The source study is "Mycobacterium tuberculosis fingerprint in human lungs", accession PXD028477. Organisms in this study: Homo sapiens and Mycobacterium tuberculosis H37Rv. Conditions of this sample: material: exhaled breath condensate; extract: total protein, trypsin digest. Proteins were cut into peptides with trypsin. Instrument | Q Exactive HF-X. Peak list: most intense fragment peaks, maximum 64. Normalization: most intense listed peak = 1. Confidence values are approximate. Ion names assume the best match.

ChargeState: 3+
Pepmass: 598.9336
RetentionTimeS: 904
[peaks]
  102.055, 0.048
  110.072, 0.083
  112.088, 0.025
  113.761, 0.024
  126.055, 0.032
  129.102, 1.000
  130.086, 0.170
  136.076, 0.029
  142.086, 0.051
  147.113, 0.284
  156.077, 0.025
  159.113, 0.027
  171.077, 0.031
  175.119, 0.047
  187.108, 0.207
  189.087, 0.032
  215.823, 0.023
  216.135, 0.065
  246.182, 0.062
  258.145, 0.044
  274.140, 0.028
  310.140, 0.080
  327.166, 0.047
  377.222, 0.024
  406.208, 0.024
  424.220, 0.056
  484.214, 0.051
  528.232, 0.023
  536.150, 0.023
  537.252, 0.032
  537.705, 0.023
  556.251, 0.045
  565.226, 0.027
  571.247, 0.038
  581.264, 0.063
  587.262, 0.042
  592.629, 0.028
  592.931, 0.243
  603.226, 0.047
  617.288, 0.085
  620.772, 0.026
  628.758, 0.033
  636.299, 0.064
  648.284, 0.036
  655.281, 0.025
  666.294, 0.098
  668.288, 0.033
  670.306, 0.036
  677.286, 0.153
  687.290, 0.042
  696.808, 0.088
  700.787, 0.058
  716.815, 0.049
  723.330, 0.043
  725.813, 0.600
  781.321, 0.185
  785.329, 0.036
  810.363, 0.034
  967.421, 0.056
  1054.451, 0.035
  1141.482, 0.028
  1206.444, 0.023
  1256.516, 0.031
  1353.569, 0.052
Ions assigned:
147.113	y1
246.182	y2
377.222	y3
537.252	y4
666.294	y5
781.321	y6
967.421	y7
484.214	y7(2+)
1054.451	y8
1141.482	y9
571.247	y9(2+)
1256.516	y10
628.758	y10(2+)
1353.569	y11
677.286	y11(2+)
725.813	y12(2+)
129.102	y1-H2O
130.086	y1-NH3
648.284	y5-H2O
327.166	b3-H2O
424.220	b4-H2O
636.299	b6-H2O
723.330	b7-H2O
810.363	b8-H2O
556.251	b10-H2O(2+)
620.772	b11-H2O(2+)
700.787	b12-H2O(2+)
102.055	a1
189.087	a2
592.931	precursor-H2O(3+)
216.135	int SK
274.140	int SK(cm)
310.140	int PPD
536.150	int DEC(cam)M
670.306	int PPDSSK(cm)
Ranked matches: {"ESKPPDSSK(cm)DEC(cam)MVK": "75%", "another sequence or form": "25%"}